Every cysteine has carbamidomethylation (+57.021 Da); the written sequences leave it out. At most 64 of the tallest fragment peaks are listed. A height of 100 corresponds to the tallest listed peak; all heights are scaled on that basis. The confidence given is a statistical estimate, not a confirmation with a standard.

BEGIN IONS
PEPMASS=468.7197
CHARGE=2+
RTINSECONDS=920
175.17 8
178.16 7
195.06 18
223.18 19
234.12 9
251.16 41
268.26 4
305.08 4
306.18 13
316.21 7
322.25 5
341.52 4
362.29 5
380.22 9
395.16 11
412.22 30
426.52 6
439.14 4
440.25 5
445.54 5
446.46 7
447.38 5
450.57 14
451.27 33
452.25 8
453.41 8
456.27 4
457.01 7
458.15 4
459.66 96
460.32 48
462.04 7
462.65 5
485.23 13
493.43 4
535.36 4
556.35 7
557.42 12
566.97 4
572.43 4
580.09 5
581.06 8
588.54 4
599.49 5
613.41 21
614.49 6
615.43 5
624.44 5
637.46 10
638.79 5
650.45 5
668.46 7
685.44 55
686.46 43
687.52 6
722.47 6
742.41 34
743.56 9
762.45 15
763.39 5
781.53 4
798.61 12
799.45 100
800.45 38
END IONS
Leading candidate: HGEQYFR
Assignment confidence: firm
Also possible: none
Theoretical neutral mass: 935.4250 Da
Precursor error: -0.1 ppm
Matched intensity: 41%
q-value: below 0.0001
Protein match: Shikimate kinase (aroK, A6QH82)
Protein positions: 55-61
Neutral mass: 935.425 Da
Interpreted peaks: y1 = 175.17, b2 = 195.06, b3-H2O = 306.18, y2 = 322.25, p-H2O^2 = 459.66, y3 = 485.23, y4 = 613.41, y4 13C = 614.49, y5 = 742.41, y5 13C = 743.56, b6 = 762.45, b6 13C = 763.39, y6 = 799.45, y6 13C = 800.45

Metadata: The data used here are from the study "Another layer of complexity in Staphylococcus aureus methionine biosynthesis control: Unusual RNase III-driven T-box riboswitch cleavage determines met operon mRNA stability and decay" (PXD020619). Organism of origin: Staphylococcus aureus subsp. aureus str. Newman. Sample conditions: strain: Newman; material: cells; medium: chemically defined medium without methionine; treatment: methionine addition after methionine deprivation; dose: 10 mM methionine; time: 240 min after methionine addition; method: Orbitrap Elite, label-free. The proteins were cleaved with trypsin. Method used for fragmentation: CID. Low-resolution MS/MS; allow 0.5 m/z on fragment masses.